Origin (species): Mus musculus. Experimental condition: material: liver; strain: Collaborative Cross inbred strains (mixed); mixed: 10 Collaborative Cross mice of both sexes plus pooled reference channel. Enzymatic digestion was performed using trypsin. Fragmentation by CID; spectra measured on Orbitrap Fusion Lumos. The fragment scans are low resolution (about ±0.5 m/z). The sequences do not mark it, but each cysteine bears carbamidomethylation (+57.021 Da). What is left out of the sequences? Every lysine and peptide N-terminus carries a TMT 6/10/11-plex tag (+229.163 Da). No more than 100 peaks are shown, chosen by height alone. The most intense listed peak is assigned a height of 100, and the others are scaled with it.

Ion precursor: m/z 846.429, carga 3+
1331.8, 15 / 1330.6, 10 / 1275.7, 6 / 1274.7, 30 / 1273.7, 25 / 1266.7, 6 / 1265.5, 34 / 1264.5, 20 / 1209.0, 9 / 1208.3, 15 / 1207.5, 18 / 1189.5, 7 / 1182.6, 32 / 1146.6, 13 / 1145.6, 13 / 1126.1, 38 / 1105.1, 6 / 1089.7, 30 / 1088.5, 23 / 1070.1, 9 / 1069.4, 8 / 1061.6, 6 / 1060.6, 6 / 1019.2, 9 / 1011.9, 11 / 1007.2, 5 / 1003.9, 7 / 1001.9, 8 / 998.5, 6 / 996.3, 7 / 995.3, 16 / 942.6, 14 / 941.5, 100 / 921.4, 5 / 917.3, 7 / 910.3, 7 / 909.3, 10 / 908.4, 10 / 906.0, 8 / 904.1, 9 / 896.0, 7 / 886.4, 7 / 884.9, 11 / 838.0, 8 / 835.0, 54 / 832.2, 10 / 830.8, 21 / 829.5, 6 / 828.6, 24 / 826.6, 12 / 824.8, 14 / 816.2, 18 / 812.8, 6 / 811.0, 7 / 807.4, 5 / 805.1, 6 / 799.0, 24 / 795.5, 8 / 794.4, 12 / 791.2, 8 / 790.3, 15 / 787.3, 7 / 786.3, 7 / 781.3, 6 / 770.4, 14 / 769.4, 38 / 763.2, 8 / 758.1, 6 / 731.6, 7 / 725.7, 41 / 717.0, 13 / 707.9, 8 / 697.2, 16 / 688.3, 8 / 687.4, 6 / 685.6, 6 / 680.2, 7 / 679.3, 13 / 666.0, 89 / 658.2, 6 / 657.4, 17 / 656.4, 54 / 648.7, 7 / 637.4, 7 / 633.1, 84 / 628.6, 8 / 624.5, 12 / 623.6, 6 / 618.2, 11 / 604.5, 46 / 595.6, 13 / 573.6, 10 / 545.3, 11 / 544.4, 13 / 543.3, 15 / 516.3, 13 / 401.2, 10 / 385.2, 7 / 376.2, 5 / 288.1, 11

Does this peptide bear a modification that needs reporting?
No, none to report.

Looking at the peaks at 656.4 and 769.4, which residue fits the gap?
Gap: 113.0 | Match: leucine or isoleucine (L/I) | Residue mass: 113.1

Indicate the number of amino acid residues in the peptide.
Residue count: 21.

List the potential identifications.
DVVILGDFGQGPDSNDYDILR
Certainty: 0.99

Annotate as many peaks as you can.
288.1 = y2, 401.2 = y3, 516.3 = y4, 543.3 = b3, 604.5 = y10 2+, 633.1 = y11 2+, 637.4 = b10 2+, 656.4 = b4, 657.4 = b4 isotope, 666.0 = b11 2+, 679.3 = y5, 680.2 = y5 isotope, 725.7 = y13 2+, 769.4 = b5, 770.4 = b5 isotope, 794.4 = y6, 799.0 = y14 2+, 884.9 = y16 2+, 908.4 = y7, 941.5 = b7 or y17 2+, 995.3 = y8, 996.3 = y8 isotope, 1069.4 = b18 2+, 1145.6 = b9, 1189.5 = y10-H2O, 1207.5 = y10, 1208.3 = y10 isotope, 1264.5 = y11, 1273.7 = b10, 1330.6 = b11

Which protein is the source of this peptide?
Endonuclease/exonuclease/phosphatase family domain-containing protein 1 (Eepd1, Q3TGW2), residues 442 to 462.

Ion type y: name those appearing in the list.
y2, y3, y4, y5, y6, y7, y8, y10, y11, y13, y14 and y16.

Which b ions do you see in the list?
b3, b4, b5, b9, b10, b11 and b18.

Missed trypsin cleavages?
Missed sites: 0.